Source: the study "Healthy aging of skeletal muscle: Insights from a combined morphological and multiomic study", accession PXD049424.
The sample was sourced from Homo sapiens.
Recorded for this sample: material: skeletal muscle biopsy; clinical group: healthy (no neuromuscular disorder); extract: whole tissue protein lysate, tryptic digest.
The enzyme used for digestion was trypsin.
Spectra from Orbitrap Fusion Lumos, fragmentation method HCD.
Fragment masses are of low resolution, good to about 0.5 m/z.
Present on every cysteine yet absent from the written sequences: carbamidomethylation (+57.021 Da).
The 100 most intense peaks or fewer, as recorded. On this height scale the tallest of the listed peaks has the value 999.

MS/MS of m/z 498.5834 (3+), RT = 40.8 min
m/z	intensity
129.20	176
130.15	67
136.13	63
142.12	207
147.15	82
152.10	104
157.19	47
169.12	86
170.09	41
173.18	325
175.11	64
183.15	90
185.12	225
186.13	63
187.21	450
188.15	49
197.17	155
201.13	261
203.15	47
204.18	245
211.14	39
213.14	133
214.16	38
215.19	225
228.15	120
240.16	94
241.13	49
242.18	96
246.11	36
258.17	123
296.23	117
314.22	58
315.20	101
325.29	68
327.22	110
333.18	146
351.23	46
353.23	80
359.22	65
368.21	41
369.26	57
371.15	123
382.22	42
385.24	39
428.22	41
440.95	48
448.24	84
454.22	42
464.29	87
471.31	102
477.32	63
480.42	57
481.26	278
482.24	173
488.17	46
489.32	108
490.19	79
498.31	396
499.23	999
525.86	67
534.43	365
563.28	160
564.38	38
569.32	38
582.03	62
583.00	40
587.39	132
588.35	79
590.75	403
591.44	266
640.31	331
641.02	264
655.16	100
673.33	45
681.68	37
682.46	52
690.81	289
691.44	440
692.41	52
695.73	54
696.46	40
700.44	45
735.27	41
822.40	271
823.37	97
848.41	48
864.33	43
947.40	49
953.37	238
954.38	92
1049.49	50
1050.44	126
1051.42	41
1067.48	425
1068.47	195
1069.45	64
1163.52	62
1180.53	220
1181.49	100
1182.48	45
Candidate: LTVLNMMKDDEGK [99%]
Formula: C62H108N16O22S2
Theoretical neutral mass: 1492.7266 Da
Error: +1.2 ppm
Intensity explained: 39%
Bond coverage: 11 of 12
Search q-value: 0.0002
Species: Homo sapiens
Observed mass: 1492.728 Da
Order not fixed by the main ion series: M7-K8
Peak labels: 187.21 -> a(2), 1067.48 -> y(9), 590.75 -> y(10)(2+), 534.43 -> y(9)(2+), 640.31 -> y(11)(2+), 690.81 -> y(12)(2+), 822.40 -> y(7), 204.18 -> y(2), 953.37 -> y(8), 215.19 -> b(2), 1180.53 -> y(10), 1068.47 -> y(9) iso1, 129.20 -> y(1)-H2O, 563.28 -> y(5), 197.17 -> b(2)-H2O, 333.18 -> y(3), 296.23 -> b(3)-H2O, 315.20 -> y(3)-H2O, 1181.49 -> y(10) iso1, 823.37 -> y(7) iso1, 954.38 -> y(8) iso1, 448.24 -> y(4), 147.15 -> y(1), 477.32 -> y(8)(2+), 314.22 -> b(3), 564.38 -> y(5) iso1